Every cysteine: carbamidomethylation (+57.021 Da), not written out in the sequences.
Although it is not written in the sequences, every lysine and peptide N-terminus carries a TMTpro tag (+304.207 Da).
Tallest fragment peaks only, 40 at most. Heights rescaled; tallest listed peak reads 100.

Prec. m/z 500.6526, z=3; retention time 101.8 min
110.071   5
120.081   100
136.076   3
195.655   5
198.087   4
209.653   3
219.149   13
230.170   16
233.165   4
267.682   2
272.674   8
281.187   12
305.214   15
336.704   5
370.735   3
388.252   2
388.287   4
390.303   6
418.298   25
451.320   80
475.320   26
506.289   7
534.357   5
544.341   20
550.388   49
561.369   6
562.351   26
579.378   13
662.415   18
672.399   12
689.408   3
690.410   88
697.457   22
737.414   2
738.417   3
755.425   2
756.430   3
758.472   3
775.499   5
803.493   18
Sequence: LGSQIFVK
Confidence: 99%
Chemical formula: C58[13C]14H120N12[15N]4O17 | Monoisotopic mass: 1498.9368 Da | Precursor error: -0.6 ppm | Bond coverage: 7 of 7 | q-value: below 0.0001 | From protein: Tight junction protein 2 (TJP2, Q9UDY2) | Position in protein: 323-330 | Organism: Homo sapiens | Observed mass: 1498.936 Da | Residues the ladder does not order: none
Annotated peaks:
* 120.081 = imm F
* 305.214 = tag ion
* 390.303 = a1
* 418.298 = b1
* 451.320 = y1
* 475.320 = b2
* 534.357 = a3
* 544.341 = b3-18
* 550.388 = y2
* 562.351 = b3
* 662.415 = a4
* 672.399 = b4-18
* 690.410 = b4
* 697.457 = y3
* 775.499 = a5
* 803.493 = b5

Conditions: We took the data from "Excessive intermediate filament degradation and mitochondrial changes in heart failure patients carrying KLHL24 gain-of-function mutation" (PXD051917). The sample originates from Homo sapiens. Proteolytic enzyme: trypsin. Acquisition: HCD on Orbitrap Exploris 480.